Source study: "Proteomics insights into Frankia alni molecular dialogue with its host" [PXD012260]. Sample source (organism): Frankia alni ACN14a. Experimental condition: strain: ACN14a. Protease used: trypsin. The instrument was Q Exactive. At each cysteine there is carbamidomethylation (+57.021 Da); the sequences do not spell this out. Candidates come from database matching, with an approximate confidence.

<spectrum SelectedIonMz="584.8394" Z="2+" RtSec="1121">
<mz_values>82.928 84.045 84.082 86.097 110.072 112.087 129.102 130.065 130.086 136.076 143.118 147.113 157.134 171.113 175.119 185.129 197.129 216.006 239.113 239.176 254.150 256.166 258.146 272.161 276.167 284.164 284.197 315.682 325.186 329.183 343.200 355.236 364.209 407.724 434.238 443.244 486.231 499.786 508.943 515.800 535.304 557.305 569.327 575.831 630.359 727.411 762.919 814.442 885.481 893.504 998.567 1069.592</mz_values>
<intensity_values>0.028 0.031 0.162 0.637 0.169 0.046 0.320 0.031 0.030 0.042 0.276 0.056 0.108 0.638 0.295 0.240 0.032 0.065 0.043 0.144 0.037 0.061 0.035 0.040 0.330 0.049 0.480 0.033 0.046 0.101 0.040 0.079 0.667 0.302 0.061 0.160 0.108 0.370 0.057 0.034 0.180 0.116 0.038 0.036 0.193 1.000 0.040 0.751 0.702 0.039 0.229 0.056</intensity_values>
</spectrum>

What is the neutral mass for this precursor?
With 1.00728 as the proton mass, (m/z − 1.00728) × 2 = 1167.664 Da.

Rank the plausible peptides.
VALASPPKETR
Est. probability: 99%

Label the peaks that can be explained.
| m/z | ion |
|---|---|
| 84.05 | E-18 immonium |
| 84.08 | K-17 immonium |
| 86.10 | L/I immonium |
| 112.09 | R-17 immonium |
| 143.12 | a2 |
| 157.13 | int AL-28 |
| 171.11 | b2 |
| 175.12 | y1 |
| 185.13 | int AL |
| 254.15 | int LAS-18 |
| 256.17 | int ALA |
| 258.15 | int KE |
| 272.16 | int LAS |
| 276.17 | y2 |
| 284.20 | b3 |
| 315.68 | y5(2+) |
| 343.20 | int ALAS |
| 355.24 | b4 |
| 364.21 | y6(2+) |
| 407.72 | y7(2+) |
| 434.24 | y8-18(2+) |
| 443.24 | y8(2+) |
| 499.79 | y9(2+) |
| 535.30 | y10(2+) |
| 575.83 | parent-18(2+) |
| 630.36 | y5 |
| 727.41 | y6 |
| 814.44 | y7 |
| 885.48 | y8 |
| 893.50 | b9 |
| 998.57 | y9 |
| 1069.59 | y10 |

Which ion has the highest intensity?
The peak at m/z 727.411 comes from y6, that is, the last 6 residues (PPKETR), charge 1+.